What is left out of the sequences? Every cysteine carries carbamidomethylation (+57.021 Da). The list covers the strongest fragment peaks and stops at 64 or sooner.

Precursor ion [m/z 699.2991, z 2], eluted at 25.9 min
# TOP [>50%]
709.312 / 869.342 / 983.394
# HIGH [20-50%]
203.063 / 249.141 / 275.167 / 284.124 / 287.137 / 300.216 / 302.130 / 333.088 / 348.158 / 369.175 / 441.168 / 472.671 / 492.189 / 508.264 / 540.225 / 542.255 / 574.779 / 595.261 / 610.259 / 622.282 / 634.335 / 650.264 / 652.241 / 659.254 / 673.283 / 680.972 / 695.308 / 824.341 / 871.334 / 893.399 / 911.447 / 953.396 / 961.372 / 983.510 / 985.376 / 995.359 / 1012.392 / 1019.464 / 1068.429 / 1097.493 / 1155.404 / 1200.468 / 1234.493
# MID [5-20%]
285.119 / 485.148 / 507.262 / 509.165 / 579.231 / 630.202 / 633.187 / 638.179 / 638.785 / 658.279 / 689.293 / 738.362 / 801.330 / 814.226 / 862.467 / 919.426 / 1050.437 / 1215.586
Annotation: 203.063 is b2; 284.124 is b3-H2O; 302.130 is b3; 492.189 is y8 2+; 507.262 is y4; 540.225 is y9-NH3 2+; 622.282 is y5; 689.293 is b6; 709.312 is y6; 869.342 is y7; 983.394 is y8; 1234.493 is b11-NH3
Proposed peptide: DSVLNCSDCSIK
Est. probability: 99%
Chemical formula: C54H92N16O23S2; Calculated mass: 1396.5963 Da; Precursor mass error: -9.0 ppm; Measured neutral mass: 1396.584 Da; Order taken from the database: D1-S2, C9-K12

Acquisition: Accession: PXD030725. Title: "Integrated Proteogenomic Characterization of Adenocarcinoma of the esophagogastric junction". The sample comes from Homo sapiens. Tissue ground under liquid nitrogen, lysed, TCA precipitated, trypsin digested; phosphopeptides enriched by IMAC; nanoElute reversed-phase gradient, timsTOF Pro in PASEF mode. Experimental condition: material: esophagogastric junction tissue. The protease here was trypsin.